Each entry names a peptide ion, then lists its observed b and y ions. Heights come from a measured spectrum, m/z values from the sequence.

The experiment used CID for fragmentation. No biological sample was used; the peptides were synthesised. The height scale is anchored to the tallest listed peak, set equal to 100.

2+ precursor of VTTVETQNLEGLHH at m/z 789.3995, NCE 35
293.136[9] (y2)
302.171[2] (b3)
401.239[4] (b4)
406.220[4] (y3)
410.209[1] (y7^2+)
463.241[50] (y4)
474.238[1] (y8^2+)
524.762[7] (y9^2+)
530.282[7] (b5)
589.283[12] (y10^2+)
592.284[39] (y5)
631.330[5] (b6)
638.818[23] (y11^2+)
689.341[75] (y12^2+)
705.368[28] (y6)
711.865[3] (b13^2+)
739.865[14] (y13^2+)
759.388[8] (b7)
819.411[55] (y7)
873.431[6] (b8)
947.469[29] (y8)
986.515[16] (b9)
1048.517[100] (y9)
1115.558[12] (b10)
1172.579[3] (b11)
1177.560[79] (y10)
1276.628[11] (y11)
1285.663[8] (b12)
1377.676[8] (y12)
1422.722[19] (b13)
1478.723[1] (y13)

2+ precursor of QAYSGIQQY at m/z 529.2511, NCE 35
182.081[67] (y1)
200.103[1] (b2)
310.140[27] (y2)
363.166[8] (b3)
438.198[100] (y3)
450.198[4] (b4)
551.282[1] (y4)
608.304[5] (y5)
620.304[72] (b6)
695.336[14] (y6)
748.362[49] (b7)
858.399[28] (y7)
876.421[46] (b8)
929.436[1] (y8)

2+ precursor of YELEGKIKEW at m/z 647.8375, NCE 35
205.097[7] (y1)
293.113[61] (b2)
334.140[5] (y2)
352.211[1] (y5^2+)
380.721[4] (y6^2+)
406.197[16] (b3)
417.224[1] (b7^2+)
445.243[3] (y7^2+)
462.235[24] (y3)
481.271[4] (b8^2+)
501.785[100] (y8^2+)
535.240[12] (b4)
545.793[63] (b9^2+)
566.306[18] (y9^2+)
575.319[20] (y4)
592.261[3] (b5)
703.414[10] (y5)
720.356[13] (b6)
760.435[74] (y6)
833.440[34] (b7)
889.478[44] (y7)
961.535[29] (b8)
1002.562[65] (y8)
1090.578[21] (b9)
1131.604[2] (y9)

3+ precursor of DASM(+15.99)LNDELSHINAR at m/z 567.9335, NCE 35
175.119[1] (y1)
187.071[6] (b2)
246.156[1] (y2)
274.103[4] (b3)
305.675[2] (y5^2+)
349.191[5] (y6^2+)
360.199[2] (y3)
405.733[4] (y7^2+)
421.139[5] (b4)
470.254[12] (y8^2+)
473.283[3] (y4)
527.767[9] (y9^2+)
534.223[8] (b5)
584.789[67] (y10^2+)
610.342[2] (y5)
615.259[2] (b11^2+)
641.331[53] (y11^2+)
648.266[2] (b6)
671.801[1] (b12^2+)
697.374[3] (y6)
714.849[47] (y12^2+)
758.365[100] (y13^2+)
763.293[2] (b7)
764.341[1] (b14^2+)
810.458[1] (y7)
892.335[1] (b8)
939.501[1] (y8)
1005.419[1] (b9)
1092.451[1] (b10)
1168.571[1] (y10)

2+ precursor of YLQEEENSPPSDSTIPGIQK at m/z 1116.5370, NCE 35
388.255[1] (y3)
405.213[1] (b3)
445.277[1] (y4)
523.280[1] (y10^2+)
534.256[1] (b4)
542.330[100] (y5)
620.333[1] (y12^2+)
655.414[5] (y6)
663.298[2] (b5)
756.461[2] (y7)
785.391[1] (y15^2+)
792.341[3] (b6)
843.493[9] (y8)
906.384[5] (b7)
914.434[1] (y17^2+)
958.520[7] (y9)
978.463[4] (y18^2+)
993.416[24] (b8)
1035.005[1] (y19^2+)
1045.552[2] (y10)
1090.469[2] (b9)
1142.605[5] (y11)
1187.521[1] (b10)
1239.658[75] (y12)
1274.554[1] (b11)
1326.690[12] (y13)
1389.580[4] (b12)
1440.733[6] (y14)
1476.613[2] (b13)
1569.776[3] (y15)
1577.660[2] (b14)
1690.744[48] (b15)
1698.818[2] (y16)
1787.797[1] (b16)
1827.861[1] (y17)
1844.818[1] (b17)
1955.919[1] (y18)
1957.903[2] (b18)

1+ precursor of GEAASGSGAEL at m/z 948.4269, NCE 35
389.203[1] (y4)
416.178[1] (b5)
473.199[2] (b6)
476.235[7] (y5)
533.257[29] (y6)
560.231[13] (b7)
617.253[9] (b8)
620.289[46] (y7)
688.290[51] (b9)
691.326[23] (y8)
762.363[30] (y9)
817.332[100] (b10)

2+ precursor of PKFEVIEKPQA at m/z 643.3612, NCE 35
218.114[2] (y2)
226.155[38] (b2)
301.171[1] (b5^2+)
315.166[50] (y3)
343.198[1] (y6^2+)
373.223[27] (b3)
422.234[1] (b7^2+)
443.261[44] (y4)
457.253[3] (y8^2+)
486.282[4] (b8^2+)
502.266[21] (b4)
534.808[3] (b9^2+)
572.304[59] (y5)
594.835[27] (y10^2+)
598.837[70] (b10^2+)
601.334[60] (b5)
685.388[83] (y6)
714.419[54] (b6)
784.456[49] (y7)
843.461[43] (b7)
913.499[33] (y8)
971.556[43] (b8)
1060.567[100] (y9)
1068.609[6] (b9)
1188.662[1] (y10)

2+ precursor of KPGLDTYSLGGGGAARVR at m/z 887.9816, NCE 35
274.187[1] (y2)
283.176[1] (b3)
396.261[3] (b4)
400.728[1] (y9^2+)
430.288[1] (y3)
457.270[1] (y10^2+)
488.261[1] (b9^2+)
500.786[2] (y11^2+)
501.326[2] (y4)
511.287[17] (b5)
545.282[1] (b11^2+)
572.363[2] (y5)
573.793[1] (b12^2+)
582.318[1] (y12^2+)
602.304[1] (b13^2+)
612.335[4] (b6)
629.384[2] (y6)
632.841[77] (y13^2+)
673.341[1] (b15^2+)
686.406[2] (y7)
690.355[5] (y14^2+)
743.427[3] (y8)
746.897[7] (y15^2+)
751.392[8] (b16^2+)
775.398[100] (b7)
775.408[100] (y16^2+)
800.449[14] (y9)
800.926[14] (b17^2+)
823.934[30] (y17^2+)
862.430[6] (b8)
913.533[3] (y10)
975.515[3] (b9)
1000.565[5] (y11)
1032.536[2] (b10)
1089.557[2] (b11)
1146.579[4] (b12)
1163.628[3] (y12)
1203.600[12] (b13)
1264.676[36] (y13)
1274.638[1] (b14)
1345.675[2] (b15)
1379.703[2] (y14)
1492.787[1] (y15)
1501.776[2] (b16)
1549.808[2] (y16)
1600.844[8] (b17)
1646.861[1] (y17)

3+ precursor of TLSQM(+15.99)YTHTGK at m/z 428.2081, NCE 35
147.113[1] (y1)
153.095[1] (y3^2+)
204.134[1] (y2)
215.139[7] (b2)
221.624[1] (y4^2+)
272.148[1] (y5^2+)
302.171[1] (b3)
305.182[1] (y3)
353.680[1] (y6^2+)
442.241[1] (y4)
489.721[1] (b8^2+)
491.227[2] (y8^2+)
534.743[100] (y9^2+)
540.245[1] (b9^2+)
543.289[1] (y5)
568.756[1] (b10^2+)
577.265[1] (b5)
591.285[3] (y10^2+)
706.352[1] (y6)
740.328[1] (b6)
841.376[1] (b7)
853.387[1] (y7)
978.435[1] (b8)

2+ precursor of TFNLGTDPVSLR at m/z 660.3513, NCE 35
249.123[9] (b2)
288.203[3] (y2)
363.166[22] (b3)
375.235[12] (y3)
422.730[1] (y8^2+)
474.303[1] (y4)
476.250[30] (b4)
479.272[1] (y9^2+)
533.272[5] (b5)
536.293[31] (y10^2+)
571.356[31] (y5)
609.828[1] (y11^2+)
634.320[7] (b6)
686.383[21] (y6)
749.346[15] (b7)
787.431[23] (y7)
844.452[100] (y8)
846.399[2] (b8)
945.468[5] (b9)
957.536[19] (y9)
1032.500[2] (b10)
1071.579[23] (y10)
1145.584[3] (b11)

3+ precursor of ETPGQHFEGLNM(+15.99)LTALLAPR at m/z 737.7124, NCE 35
231.098[3] (b2)
272.172[32] (y2)
285.192[2] (y5^2+)
328.150[3] (b3)
343.209[74] (y3)
371.235[5] (y7^2+)
385.172[4] (b4)
399.182[7] (b7^2+)
456.293[82] (y4)
492.215[8] (b9^2+)
501.294[13] (y9^2+)
513.230[6] (b5)
558.316[30] (y10^2+)
569.377[76] (y5)
605.778[21] (b11^2+)
640.414[84] (y6)
643.368[36] (y12^2+)
650.289[30] (b6)
679.296[44] (b12^2+)
741.462[11] (y7)
781.424[7] (y14^2+)
786.362[37] (b14^2+)
797.358[17] (b7)
821.880[37] (b15^2+)
854.546[37] (y8)
878.422[79] (b16^2+)
913.983[12] (y16^2+)
926.400[67] (b8)
934.964[100] (b17^2+)
942.493[11] (y17^2+)
970.483[69] (b18^2+)
983.422[10] (b9)
991.020[84] (y18^2+)
1001.581[17] (y9)
1041.544[4] (y19^2+)
1096.506[13] (b10)
1115.624[9] (y10)
1210.549[6] (b11)
1228.708[2] (y11)
1285.730[6] (y12)
1357.584[1] (b12)
1414.772[1] (y13)
1470.668[1] (b13)
1698.900[1] (y15)